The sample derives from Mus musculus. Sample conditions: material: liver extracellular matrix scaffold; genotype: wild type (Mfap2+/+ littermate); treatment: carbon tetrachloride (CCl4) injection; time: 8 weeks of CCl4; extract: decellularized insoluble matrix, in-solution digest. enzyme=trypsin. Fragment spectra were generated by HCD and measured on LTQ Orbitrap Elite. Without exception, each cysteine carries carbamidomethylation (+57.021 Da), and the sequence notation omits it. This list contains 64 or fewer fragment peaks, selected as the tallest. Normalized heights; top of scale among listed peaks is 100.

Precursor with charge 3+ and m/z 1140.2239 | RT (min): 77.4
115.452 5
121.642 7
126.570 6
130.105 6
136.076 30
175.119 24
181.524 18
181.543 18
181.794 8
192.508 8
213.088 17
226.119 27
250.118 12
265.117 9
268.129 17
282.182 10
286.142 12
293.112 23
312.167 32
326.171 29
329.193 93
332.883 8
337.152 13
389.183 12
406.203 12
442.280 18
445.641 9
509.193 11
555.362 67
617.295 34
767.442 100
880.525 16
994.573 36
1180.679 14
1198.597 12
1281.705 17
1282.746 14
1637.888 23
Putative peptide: YELSEEGDEPQYLDLPSTATSVNIPDLLPGR - high
Modifications: none | Calculated monoisotopic mass: 3417.6464 Da | Mass error: +1.0 ppm | Cleavages seen: 12 of 30 | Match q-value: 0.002 | Protein's organism: Mus musculus | Termini: one end was not made by the enzyme
Peak assignments: [(175.119, "y(1)"), (329.193, "y(3)"), (442.280, "y(4)"), (555.362, "y(5)"), (767.442, "y(7)"), (880.525, "y(8)"), (994.573, "y(9)"), (1180.679, "y(11)"), (1281.705, "y(12)"), (1637.888, "y(16)"), (293.112, "b(2)"), (406.203, "b(3)"), (312.167, "y(3)-NH3"), (265.117, "a(2)"), (213.088, "int. PD"), (226.119, "int. PQ"), (268.129, "int. PST-H2O"), (286.142, "int. PST"), (326.171, "int. DLP"), (389.183, "int. PQY"), (617.295, "int. PQYLD"), (136.076, "Imm-Y")]